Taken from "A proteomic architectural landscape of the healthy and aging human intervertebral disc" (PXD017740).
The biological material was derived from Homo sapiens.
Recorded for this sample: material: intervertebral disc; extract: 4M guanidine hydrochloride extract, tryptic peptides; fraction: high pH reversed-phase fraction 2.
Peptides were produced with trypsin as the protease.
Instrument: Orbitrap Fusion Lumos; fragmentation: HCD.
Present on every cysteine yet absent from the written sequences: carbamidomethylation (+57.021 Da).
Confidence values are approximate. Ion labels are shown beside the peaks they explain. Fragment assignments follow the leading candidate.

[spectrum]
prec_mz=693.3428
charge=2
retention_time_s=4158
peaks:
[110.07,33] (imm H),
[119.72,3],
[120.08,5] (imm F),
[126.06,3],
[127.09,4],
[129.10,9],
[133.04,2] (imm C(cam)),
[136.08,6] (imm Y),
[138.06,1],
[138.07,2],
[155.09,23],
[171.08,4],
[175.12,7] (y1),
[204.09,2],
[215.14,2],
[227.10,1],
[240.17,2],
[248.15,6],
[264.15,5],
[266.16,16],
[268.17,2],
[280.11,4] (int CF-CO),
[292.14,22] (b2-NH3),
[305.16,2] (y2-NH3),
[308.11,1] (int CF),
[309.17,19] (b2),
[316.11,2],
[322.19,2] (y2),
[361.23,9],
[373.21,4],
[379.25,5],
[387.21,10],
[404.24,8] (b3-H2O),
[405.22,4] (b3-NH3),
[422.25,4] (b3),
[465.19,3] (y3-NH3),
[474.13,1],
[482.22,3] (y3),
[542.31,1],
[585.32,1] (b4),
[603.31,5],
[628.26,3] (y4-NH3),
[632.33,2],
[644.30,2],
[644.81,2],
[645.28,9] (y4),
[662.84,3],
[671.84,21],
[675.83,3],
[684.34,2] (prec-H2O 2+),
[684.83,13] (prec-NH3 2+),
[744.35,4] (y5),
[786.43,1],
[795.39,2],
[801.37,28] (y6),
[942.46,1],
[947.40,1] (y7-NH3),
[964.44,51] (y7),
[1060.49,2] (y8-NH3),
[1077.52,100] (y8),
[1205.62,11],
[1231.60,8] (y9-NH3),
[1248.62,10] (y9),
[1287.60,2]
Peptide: HK(+43.01)LYGVYCFR, favoured or (+43.01)-HKLYGVYCFR, outside chance
These differ only in where the modification sits.
Protein match: Hyaluronan and proteoglycan link protein 1 (HAPLN1, P10915) | Location: 342-351 | Taxon: Homo sapiens | Neutral mass: 1384.671 Da